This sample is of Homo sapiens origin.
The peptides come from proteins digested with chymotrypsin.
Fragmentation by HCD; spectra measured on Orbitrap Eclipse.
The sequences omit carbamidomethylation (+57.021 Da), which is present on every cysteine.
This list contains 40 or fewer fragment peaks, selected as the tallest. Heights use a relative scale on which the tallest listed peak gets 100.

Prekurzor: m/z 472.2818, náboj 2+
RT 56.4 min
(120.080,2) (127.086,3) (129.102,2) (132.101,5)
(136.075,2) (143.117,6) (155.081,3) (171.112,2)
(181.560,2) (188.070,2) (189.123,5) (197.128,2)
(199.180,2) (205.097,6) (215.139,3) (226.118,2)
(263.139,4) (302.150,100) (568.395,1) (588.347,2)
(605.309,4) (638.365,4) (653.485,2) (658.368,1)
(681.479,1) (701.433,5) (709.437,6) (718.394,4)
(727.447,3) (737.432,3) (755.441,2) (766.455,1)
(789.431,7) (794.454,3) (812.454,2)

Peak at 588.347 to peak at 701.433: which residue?
A residue mass of 113.084, that of leucine or isoleucine (L/I), matches the observed gap of 113.086.

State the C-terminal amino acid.
Leucine or isoleucine, written L/I.

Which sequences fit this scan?
1) ELIRSGVGL [strong]

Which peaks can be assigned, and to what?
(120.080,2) [?] (127.086,3) [?] (129.102,2) [?] (132.101,5) [y1]
(136.075,2) [?] (143.117,6) [?] (155.081,3) [?] (171.112,2) [y2-H2O]
(181.560,2) [?] (188.070,2) [?] (189.123,5) [y2] (197.128,2) [?]
(199.180,2) [?] (205.097,6) [?] (215.139,3) [a2] (226.118,2) [?]
(263.139,4) [?] (302.150,100) [?] (568.395,1) [?] (588.347,2) [y6]
(605.309,4) [?] (638.365,4) [b6-H2O] (653.485,2) [?] (658.368,1) [?]
(681.479,1) [?] (701.433,5) [y7] (709.437,6) [?] (718.394,4) [?]
(727.447,3) [a7] (737.432,3) [b7-H2O] (755.441,2) [b7] (766.455,1) [?]
(789.431,7) [?] (794.454,3) [b8-H2O] (812.454,2) [b8]

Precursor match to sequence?
With a calculated m/z of 472.2822, the error comes to -0.8 ppm.

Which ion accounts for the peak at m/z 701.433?
It is y7 at m/z 701.433: the last 7 residues (IRSGVGL), charge 1+.

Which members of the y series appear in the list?
y1, y2, y6 and y7.

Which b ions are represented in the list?
b7 and b8.